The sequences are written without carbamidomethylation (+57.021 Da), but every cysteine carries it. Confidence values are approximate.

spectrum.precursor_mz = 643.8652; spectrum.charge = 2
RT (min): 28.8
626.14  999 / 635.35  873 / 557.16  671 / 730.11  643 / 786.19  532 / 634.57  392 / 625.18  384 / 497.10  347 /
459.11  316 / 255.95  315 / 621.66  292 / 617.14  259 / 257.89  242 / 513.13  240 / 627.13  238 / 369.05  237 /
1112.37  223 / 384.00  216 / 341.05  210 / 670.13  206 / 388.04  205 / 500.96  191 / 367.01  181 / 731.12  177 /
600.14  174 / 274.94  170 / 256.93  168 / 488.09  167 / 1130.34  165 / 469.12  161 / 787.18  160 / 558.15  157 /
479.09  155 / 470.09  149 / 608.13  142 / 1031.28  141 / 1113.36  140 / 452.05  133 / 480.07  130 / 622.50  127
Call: RVVSVETAQAAR
Chance of being right: 90%
Other candidates: none close
Modifications: none
Precursor error: +4.3 ppm
Explained intensity: 20%
Bonds covered: 4 of 11
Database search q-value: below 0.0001
Protein: Inner membrane protein YccF (yccF, P0AB12)
Location: 128-139
Peak identities:
m/z 634.57: precursor-18(2+)
m/z 255.95: b2
m/z 617.14: y6
m/z 513.13: a5
m/z 1112.37: b11
m/z 670.13: b6
m/z 600.14: y6-17
m/z 1130.34: y11
m/z 1031.28: y10
m/z 1113.36: b11 M+1

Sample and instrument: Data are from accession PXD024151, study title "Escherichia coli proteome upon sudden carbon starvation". Biological source: Escherichia coli. Sample details: material: cells. Protease used: trypsin. The fragmentation method was CID, and the measurements were made on LTQ Orbitrap Elite. Expect fragment mass errors of up to 0.5 m/z.